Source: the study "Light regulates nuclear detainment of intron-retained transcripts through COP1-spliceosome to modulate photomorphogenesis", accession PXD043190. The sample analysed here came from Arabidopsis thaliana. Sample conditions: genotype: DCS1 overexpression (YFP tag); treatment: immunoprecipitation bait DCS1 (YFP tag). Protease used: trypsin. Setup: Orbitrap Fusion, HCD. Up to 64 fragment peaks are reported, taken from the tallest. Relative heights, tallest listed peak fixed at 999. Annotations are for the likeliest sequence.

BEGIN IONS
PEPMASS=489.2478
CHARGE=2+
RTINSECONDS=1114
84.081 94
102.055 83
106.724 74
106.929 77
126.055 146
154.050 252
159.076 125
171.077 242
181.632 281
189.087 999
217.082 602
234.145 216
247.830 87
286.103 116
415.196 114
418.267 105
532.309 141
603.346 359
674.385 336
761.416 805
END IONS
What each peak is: 84.08 [K-NH3 immonium]; 102.06 [E immonium]; 159.08 [int. SA]; 189.09 [a2]; 217.08 [b2]; 234.15 [y2]; 286.10 [b3-H2O]; 418.27 [y4]; 532.31 [y5]; 603.35 [y6]; 674.39 [y7]; 761.42 [y8]
Rank 1: SESAANALSK (99%)
Elemental formula: C39H68N12O17; Calculated mass: 976.4825 Da; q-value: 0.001; Observed mass: 976.481 Da; Order not fixed by the main ion series: S1-E2, A7-L8, S9-K10